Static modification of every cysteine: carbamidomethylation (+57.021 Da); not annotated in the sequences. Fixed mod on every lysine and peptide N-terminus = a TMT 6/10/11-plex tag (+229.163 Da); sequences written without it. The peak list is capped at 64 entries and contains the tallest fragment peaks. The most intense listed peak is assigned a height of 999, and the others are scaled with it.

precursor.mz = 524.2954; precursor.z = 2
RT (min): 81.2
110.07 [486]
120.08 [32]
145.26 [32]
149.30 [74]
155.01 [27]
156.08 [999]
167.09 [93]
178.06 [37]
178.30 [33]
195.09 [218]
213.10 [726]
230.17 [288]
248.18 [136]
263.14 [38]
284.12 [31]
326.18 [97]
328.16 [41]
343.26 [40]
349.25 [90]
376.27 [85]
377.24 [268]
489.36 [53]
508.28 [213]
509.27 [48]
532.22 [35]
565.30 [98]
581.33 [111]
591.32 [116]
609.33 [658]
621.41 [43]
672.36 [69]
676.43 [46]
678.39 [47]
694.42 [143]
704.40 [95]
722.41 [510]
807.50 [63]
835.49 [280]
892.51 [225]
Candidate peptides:
1. FMTLLGH, probability 99%
PTMs: only the fixed ones; Error: -2.2 ppm; Organism: Mus musculus; Termini: one end was not made by the enzyme; Stretches of unproven order: none
Ion assignments: 110.07 is imm. H | 120.08 is imm. F | 156.08 is y1 | 195.09 is y2-H2O | 213.10 is y2 | 230.17 is tag ion | 326.18 is y3 | 349.25 is a1 | 377.24 is b1 | 508.28 is b2 | 581.33 is a3 | 591.32 is b3-H2O | 609.33 is b3 | 694.42 is a4 | 704.40 is b4-H2O | 722.41 is b4 | 835.49 is b5 | 892.51 is b6

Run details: The study covers Homo sapiens and Mus musculus. Sample conditions: method: TMT isobaric labelling, high pH reversed-phase fractionation, nanoLC-MS/MS DDA; fraction: fraction 7. The digesting enzyme was trypsin. The experiment used HCD for fragmentation.